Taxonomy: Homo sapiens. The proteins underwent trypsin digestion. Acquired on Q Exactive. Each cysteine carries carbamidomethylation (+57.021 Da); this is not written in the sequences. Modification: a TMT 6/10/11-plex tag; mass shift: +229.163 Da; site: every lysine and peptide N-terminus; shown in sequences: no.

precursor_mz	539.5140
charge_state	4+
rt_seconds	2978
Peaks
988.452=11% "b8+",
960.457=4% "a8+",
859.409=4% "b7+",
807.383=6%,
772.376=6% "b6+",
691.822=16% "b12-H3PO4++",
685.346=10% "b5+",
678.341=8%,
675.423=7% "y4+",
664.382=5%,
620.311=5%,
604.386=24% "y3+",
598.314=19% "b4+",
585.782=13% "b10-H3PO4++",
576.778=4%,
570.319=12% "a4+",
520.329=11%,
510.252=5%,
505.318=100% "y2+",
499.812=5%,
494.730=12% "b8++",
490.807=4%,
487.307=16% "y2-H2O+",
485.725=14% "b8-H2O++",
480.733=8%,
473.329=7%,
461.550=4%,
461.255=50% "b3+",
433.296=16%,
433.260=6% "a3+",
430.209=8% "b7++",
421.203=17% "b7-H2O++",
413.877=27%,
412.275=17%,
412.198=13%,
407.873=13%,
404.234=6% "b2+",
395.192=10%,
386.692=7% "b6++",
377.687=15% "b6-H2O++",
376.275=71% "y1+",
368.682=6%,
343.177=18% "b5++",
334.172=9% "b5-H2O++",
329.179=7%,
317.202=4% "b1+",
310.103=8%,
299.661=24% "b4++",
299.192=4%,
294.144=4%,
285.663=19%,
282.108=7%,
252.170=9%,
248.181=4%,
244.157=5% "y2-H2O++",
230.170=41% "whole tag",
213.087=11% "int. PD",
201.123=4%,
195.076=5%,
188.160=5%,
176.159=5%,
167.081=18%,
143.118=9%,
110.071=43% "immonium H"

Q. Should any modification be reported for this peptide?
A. Yes; phosphorylation on S10.

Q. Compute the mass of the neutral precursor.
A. 2154.027 Da; that is (m/z − 1.00728) times 4.

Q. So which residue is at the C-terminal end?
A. Lysine (K)

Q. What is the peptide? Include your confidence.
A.
  SSGHSSSELS[Phospho]PDAVEK (confidence 98%)

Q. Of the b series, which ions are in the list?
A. b1, b2, b3, b4, b5, b6, b7 and b8.